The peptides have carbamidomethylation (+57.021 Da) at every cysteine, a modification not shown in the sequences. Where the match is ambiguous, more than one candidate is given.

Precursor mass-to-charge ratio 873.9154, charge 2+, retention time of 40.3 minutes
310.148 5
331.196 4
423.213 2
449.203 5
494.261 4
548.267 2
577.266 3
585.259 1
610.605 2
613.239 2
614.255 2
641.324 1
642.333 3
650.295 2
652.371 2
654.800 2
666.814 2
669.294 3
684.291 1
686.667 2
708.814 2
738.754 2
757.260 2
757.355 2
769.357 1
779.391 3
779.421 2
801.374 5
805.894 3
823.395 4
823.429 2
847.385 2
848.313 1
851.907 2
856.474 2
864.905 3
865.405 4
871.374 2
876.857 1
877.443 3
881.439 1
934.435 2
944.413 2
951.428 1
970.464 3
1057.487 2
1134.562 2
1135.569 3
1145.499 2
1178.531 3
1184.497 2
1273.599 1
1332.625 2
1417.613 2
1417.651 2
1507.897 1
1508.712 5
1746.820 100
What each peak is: 310.148 = b3; 331.196 = y3; 423.213 = int WVH; 494.261 = y4; 641.324 = y5; 666.814 = y11-H2O^2; 684.291 = b7; 708.814 = b12^2; 757.355 = b13^2; 823.395 = y14^2; 864.905 = parent-H2O^2; 865.405 = parent-NH3^2; 877.443 = y7; 951.428 = b9-H2O; 1134.562 = y9; 1135.569 = y9 M+1; 1332.625 = y11-H2O; 1508.712 = y13; 1746.820 = parent
Sequence: THASSEAWVHFYPSK
Certainty: 99%
Modifications: none; Calculated mass: 1745.8162 Da; Mass error: +0.0 ppm; Matched intensity: 65%; Cleavages seen: 10 of 14; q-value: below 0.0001; Precursor neutral mass: 1745.816 Da

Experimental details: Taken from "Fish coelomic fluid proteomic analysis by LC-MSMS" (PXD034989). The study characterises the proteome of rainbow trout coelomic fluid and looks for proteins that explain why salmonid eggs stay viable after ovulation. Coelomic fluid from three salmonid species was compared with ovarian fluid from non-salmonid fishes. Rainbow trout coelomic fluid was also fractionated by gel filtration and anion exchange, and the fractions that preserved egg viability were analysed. The proteins were cleaved with trypsin. The mass spectrometer was timsTOF Pro.